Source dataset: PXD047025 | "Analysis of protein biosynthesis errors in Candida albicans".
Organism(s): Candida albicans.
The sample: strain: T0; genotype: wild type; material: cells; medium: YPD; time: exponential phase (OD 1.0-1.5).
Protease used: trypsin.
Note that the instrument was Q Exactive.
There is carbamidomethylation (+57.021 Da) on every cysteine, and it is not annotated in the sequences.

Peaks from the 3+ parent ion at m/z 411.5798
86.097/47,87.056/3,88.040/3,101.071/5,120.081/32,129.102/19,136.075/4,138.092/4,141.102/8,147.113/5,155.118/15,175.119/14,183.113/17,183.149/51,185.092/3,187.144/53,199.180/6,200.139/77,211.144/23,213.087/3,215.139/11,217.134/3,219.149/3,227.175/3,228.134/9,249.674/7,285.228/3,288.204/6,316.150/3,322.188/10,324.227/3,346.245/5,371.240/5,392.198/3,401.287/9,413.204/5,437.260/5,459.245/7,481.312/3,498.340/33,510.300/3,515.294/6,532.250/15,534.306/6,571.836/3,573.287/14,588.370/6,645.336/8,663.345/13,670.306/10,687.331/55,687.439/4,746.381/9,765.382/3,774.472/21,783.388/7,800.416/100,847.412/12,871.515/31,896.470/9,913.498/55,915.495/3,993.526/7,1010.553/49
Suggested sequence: TLFPSVEIAKK - 99%
Modifications: none; Elemental formula: C58H97N13O16; Error: -0.0 ppm; Explained intensity: 22%; Bonds covered: 6 of 10; Protein: Large ribosomal subunit protein uL23m (MRP20, A0A1D8PCJ1); Residues: 64-74; Protein's organism: Candida albicans; Precursor neutral mass: 1231.718 Da
Peak assignments:
Imm-L/I	86.097
Imm-F	120.081
y1-H2O	129.102
y1	147.113
a2	187.144
b2	215.139
int SVE	316.150
y3	346.245
int PSVE	413.204
y5	588.370
y6	687.439
y7	774.472